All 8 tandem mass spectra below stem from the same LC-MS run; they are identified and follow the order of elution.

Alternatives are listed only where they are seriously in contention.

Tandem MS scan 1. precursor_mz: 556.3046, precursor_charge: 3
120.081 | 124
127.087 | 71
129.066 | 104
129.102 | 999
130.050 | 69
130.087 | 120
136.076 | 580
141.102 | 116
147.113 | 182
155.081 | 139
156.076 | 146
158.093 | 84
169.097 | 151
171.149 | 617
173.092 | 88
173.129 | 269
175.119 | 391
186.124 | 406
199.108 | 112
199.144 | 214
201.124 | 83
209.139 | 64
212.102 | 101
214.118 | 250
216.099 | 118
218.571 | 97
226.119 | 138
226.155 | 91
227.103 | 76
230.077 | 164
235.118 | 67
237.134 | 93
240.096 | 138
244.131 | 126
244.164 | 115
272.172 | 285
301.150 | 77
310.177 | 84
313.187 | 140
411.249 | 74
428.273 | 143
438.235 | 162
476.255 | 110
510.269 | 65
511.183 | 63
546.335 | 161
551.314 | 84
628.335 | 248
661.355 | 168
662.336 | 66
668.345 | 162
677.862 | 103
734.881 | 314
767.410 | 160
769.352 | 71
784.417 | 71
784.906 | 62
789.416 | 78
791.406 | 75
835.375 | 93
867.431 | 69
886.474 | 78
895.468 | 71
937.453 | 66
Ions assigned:
175.119 y1
272.172 y2
428.273 y3
628.335 y10++
677.862 y11++
734.881 y12++
784.417 y13++
199.144 b2
313.187 b3
158.093 y1-NH3
411.249 y3-NH3
668.345 y5-NH3
767.410 y6-NH3
895.468 y7-NH3
171.149 a2
301.150 internal NVS
Peptide: VVNVSQQQVQERPR
Reliability: 99%
Mods: none
Protein match: 40S ribosomal protein S17 (Aud_001004, A0A8H3SAC1)
Protein positions: 123-136
Observed mass: 1665.892 Da

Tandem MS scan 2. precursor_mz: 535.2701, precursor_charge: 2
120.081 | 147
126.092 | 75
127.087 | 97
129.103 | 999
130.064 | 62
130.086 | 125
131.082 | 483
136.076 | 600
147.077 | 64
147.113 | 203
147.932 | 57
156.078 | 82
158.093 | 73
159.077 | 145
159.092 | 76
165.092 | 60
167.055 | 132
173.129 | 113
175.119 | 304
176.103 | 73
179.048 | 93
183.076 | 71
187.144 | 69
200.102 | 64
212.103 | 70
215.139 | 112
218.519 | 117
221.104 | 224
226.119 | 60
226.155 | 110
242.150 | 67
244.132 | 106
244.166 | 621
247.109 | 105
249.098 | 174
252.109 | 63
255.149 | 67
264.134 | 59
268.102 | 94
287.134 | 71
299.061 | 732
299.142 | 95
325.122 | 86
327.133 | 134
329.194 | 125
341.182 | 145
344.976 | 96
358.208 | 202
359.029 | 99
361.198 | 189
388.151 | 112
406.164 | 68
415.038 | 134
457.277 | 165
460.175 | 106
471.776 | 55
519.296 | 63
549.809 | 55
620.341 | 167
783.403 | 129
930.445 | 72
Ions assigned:
147.113 y1
244.166 y2
358.208 y3
457.277 y4
620.341 y5
783.403 y6
159.077 b2
287.134 b3
129.103 y1-H2O
130.086 y1-NH3
226.155 y2-H2O
341.182 y3-NH3
131.082 a2
136.076 immonium Y
Peptide: SAQYYVNPK
Reliability: 99%
Mods: none
Observed mass: 1068.526 Da

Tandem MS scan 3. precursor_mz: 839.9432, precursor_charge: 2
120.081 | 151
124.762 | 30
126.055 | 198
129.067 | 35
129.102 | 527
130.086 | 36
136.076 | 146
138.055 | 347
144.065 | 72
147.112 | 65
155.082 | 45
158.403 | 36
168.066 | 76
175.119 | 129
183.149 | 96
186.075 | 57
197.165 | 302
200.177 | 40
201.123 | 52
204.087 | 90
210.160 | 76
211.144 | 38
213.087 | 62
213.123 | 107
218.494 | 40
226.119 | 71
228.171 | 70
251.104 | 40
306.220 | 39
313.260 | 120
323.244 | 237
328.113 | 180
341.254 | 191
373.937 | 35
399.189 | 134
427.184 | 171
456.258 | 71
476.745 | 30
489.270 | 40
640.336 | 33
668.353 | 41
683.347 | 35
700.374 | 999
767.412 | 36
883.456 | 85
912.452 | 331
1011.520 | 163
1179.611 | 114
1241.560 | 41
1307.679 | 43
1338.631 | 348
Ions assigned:
175.119 y1
489.270 y5
700.374 y7
912.452 y9
1011.520 y10
1241.560 y12
1338.631 y13
228.171 b2
341.254 b3
668.353 b6
683.347 y7-NH3
210.160 b2-H2O
211.144 b2-NH3
323.244 b3-H2O
200.177 a2
313.260 a3
213.087 internal PD
328.113 internal PDD
427.184 internal PDDV
Peptide: KVIPDDVPDPNGSAVR
Reliability: 99%
Mods: none
Observed mass: 1677.872 Da

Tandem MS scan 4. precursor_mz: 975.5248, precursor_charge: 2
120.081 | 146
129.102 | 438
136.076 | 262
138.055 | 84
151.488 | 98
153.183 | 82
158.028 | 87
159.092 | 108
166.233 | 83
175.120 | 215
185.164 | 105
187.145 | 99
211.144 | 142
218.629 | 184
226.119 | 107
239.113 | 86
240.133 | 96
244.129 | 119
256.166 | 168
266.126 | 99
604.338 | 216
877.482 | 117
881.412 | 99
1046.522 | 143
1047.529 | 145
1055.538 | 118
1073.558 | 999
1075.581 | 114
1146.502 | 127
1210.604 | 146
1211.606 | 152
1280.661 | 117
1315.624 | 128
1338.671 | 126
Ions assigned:
175.120 y1
604.338 y6
1073.558 y11
1210.604 y12
1338.671 y13
256.166 b3
877.482 b9
1055.538 y11-H2O
129.102 a2
226.119 internal GSV-H2O
244.129 internal GSV
266.126 internal QH
1211.606 y12 isotope
Peptide: VGVLGSVQHPGSVEGASTLR
Reliability: 90%
Mods: none
Observed mass: 1949.035 Da

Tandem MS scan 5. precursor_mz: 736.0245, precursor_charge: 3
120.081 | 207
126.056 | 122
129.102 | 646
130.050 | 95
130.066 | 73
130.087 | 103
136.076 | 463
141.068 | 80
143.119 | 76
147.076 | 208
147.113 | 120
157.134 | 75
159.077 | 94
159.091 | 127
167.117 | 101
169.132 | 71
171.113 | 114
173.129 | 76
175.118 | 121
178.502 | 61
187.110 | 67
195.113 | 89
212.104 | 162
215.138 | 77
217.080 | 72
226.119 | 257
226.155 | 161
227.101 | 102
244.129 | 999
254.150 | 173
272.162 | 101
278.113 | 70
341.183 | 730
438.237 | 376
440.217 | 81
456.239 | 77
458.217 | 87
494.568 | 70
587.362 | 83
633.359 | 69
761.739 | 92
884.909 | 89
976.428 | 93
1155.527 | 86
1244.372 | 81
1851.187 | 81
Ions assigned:
147.076 y1
244.129 y2
341.183 y3
438.237 y4
171.113 b2
272.162 b3
458.217 b5
884.909 b15++
130.050 y1-NH3
226.119 y2-H2O
227.101 y2-NH3
254.150 b3-H2O
440.217 b5-H2O
143.119 a2
141.068 internal GT-H2O
159.077 internal GT
167.117 internal PP-CO
195.113 internal PP
212.104 internal PN
278.113 internal NY
136.076 immonium Y
159.091 immonium W
Peptide: LGTADKYSWDRPNYTPPPQ
Reliability: 90%
Mods: none
Observed mass: 2205.052 Da

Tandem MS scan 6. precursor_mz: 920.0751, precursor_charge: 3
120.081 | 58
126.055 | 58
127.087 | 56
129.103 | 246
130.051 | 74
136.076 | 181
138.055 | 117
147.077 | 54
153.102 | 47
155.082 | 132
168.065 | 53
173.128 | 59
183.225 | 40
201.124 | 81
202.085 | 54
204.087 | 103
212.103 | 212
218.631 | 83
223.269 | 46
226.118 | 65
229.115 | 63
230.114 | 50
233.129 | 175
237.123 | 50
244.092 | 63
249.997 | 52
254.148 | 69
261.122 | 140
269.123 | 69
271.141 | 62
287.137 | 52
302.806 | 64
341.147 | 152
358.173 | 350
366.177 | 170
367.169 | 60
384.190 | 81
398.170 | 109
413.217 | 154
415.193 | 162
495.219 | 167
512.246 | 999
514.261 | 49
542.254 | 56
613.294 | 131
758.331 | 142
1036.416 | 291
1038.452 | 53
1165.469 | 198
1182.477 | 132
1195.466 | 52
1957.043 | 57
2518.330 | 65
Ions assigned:
147.077 y1
261.122 y2
358.173 y3
415.193 y4
512.246 y5
613.294 y6
413.217 b3
542.254 b4
758.331 b6
1036.416 b8
1165.469 b9
130.051 y1-NH3
244.092 y2-NH3
341.147 y3-NH3
398.170 y4-NH3
495.219 y5-NH3
514.261 a4
127.087 internal PG-CO
155.082 internal PG
212.103 internal NP
269.123 internal GPN
366.177 internal PGPN
136.076 immonium Y
Peptide: (+27.99)-RLDESEYDEKVEYSNPYTPGPNQ
Reliability: 85%
Runners-up: something unlisted [15%]
Mods: formylation on the N-terminus
Protein match: Conidial surface nicotinamide adenine dinucleotide glycohydrolase nadA (nadA, Q4WL81)
Protein positions: 212-234
Observed mass: 2757.203 Da

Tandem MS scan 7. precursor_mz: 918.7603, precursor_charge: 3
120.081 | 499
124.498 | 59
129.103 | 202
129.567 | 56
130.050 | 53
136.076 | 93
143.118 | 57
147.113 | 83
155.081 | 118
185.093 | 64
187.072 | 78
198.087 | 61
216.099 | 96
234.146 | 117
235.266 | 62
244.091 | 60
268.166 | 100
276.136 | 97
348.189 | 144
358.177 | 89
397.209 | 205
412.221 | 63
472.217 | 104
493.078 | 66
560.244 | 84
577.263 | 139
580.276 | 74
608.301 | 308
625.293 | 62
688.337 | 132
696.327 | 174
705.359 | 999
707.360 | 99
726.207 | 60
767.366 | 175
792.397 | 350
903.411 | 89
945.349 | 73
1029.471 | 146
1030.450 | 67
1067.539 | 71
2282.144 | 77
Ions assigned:
147.113 y1
234.146 y2
348.189 y3
608.301 y5
705.359 y6
792.397 y7
155.081 b2
268.166 b3
397.209 b4
625.293 b7
696.327 b8
767.366 b9
1029.471 b11
129.103 y1-H2O
688.337 y6-NH3
903.411 y8-NH3
185.093 internal SP
187.072 internal EG
198.087 internal QS-H2O
216.099 internal QS
244.091 internal EGG
276.136 internal FQ
358.177 internal PPY
472.217 internal PPYN
120.081 immonium F
136.076 immonium Y
Peptide: PGIEGGNAAFDSGGEGTGLFQSPPYNSK
Reliability: 90%
Mods: none
Observed mass: 2753.259 Da

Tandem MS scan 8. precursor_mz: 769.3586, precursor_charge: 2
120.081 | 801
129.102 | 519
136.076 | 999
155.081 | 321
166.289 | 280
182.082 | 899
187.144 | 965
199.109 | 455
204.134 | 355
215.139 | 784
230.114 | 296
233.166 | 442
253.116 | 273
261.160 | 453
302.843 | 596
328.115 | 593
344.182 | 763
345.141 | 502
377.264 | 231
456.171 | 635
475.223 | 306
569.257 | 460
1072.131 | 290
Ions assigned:
182.082 y1
253.116 y2
215.139 b2
344.182 b3
475.223 b4
187.144 a2
328.115 internal PDD
456.171 internal PDDQ
569.257 internal PDDQI
136.076 immonium Y
Peptide: TIEMLPDDQIEAY
Reliability: 85%
Runners-up: something unlisted [15%]
Mods: none
Observed mass: 1536.703 Da

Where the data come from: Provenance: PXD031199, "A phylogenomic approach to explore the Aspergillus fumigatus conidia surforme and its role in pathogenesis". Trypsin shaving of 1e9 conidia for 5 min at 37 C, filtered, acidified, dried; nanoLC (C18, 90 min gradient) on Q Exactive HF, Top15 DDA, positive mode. The sample: material: conidial surface peptides (trypsin shaving); medium: potato dextrose agar. Digested with trypsin. The instrument used was Q Exactive HF.